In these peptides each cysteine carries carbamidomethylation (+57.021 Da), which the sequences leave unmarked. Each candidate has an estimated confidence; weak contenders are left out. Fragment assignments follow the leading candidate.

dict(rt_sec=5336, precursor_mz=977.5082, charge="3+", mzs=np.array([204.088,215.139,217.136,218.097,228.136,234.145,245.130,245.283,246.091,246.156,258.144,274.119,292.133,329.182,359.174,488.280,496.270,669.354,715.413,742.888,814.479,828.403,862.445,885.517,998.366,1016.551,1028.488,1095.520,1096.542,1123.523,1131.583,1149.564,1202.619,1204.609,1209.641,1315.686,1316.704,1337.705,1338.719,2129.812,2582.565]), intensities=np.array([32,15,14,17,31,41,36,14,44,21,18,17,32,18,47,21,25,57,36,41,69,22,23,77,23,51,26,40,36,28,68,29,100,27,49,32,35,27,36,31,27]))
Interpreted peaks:
| m/z | ion |
|---|---|
| 246.156 | y2 +AR |
| 488.280 | y4 +EL |
| 715.413 | y6 +NL |
| 814.479 | y7 +V |
| 885.517 | y8 +A |
| 1016.551 | y9 +M |
| 1131.583 | y10 +D |
| 1202.619 | y11 +A |
| 1315.686 | y12 +L |
| 1209.641 | b12 |
| 1337.705 | b13 +Q |
| 669.354 | b13^2+ |
| 742.888 | b14^2+ +F |
| 359.174 | b4-H2O |
| 217.136 | ML-CO internal |
| 228.136 | VQ internal |
| 245.130 | ML internal |
| 258.144 | GTV internal |
| 1338.719 | b13 isotope |
Candidates:
1) AFGTVIANHQAVQFMLADMAVNLELAR, probability 90%
Modified residues: none
Error: +2.9 ppm
Matched intensity: 58%
Cleavages seen: 12 of 26
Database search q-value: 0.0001
Measured neutral mass: 2929.503 Da
Stretches of unproven order: A1-V12, N22-L23, E24-L25, A26-R27

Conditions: Proteolytic enzyme: trypsin. Tandem mass spectra were obtained by HCD.